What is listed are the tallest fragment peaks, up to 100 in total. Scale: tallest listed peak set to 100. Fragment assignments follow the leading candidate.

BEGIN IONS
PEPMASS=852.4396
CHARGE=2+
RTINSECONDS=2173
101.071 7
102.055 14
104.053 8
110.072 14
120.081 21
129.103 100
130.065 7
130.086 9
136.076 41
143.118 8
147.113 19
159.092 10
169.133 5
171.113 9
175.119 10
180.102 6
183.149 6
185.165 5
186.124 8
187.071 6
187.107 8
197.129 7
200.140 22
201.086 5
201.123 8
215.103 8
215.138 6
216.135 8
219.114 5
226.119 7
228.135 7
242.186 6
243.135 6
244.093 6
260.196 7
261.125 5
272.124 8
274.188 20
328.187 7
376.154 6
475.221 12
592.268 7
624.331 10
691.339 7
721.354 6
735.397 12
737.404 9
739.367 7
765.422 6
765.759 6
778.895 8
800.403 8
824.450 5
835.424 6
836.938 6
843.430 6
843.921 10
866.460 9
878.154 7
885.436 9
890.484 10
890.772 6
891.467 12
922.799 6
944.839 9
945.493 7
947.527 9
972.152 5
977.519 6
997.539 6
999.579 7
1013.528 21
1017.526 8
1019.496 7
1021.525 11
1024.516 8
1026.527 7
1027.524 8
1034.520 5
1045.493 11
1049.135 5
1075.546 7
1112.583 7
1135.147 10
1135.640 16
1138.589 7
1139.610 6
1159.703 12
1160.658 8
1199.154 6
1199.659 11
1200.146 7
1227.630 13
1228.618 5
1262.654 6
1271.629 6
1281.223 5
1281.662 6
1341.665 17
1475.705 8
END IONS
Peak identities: y1+ 147.113; y2+ 260.196; y5+ 624.331; y7+ 866.460; y8+ 1013.528; y9+ 1112.583; y10+ 1227.630; y11+ 1341.665; y12++ 735.397; y13++ 778.895; b5+ 592.268; b6+ 691.339; y1-H2O+ 129.103; y1-NH3+ 130.086; y2-H2O+ 242.186; b8-H2O++ 475.221; precursor-H2O++ 843.430; precursor-NH3++ 843.921; E immonium 102.055; F immonium 120.081; Y immonium 136.076
Proposed peptide: FSKNDVFELSNYLK 0.99
Calculated mass: 1702.8566 Da
Precursor error: +4.7 ppm
Matched intensity: 37%
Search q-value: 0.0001
Precursor neutral mass: 1702.865 Da

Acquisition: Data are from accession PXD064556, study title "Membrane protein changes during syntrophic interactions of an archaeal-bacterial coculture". Species in the dataset: Nitratidesulfovibrio vulgaris str. Hildenborough and Methanococcus maripaludis S2. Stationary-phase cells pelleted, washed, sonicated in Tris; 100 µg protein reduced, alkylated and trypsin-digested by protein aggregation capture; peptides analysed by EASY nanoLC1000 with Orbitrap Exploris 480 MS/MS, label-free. Sample details: treatment: monoculture; material: whole cells; medium: CCMA medium, anaerobic, 37 °C; time: stationary phase. The digesting enzyme was trypsin. Instrument = Orbitrap Exploris 480; fragmentation = HCD.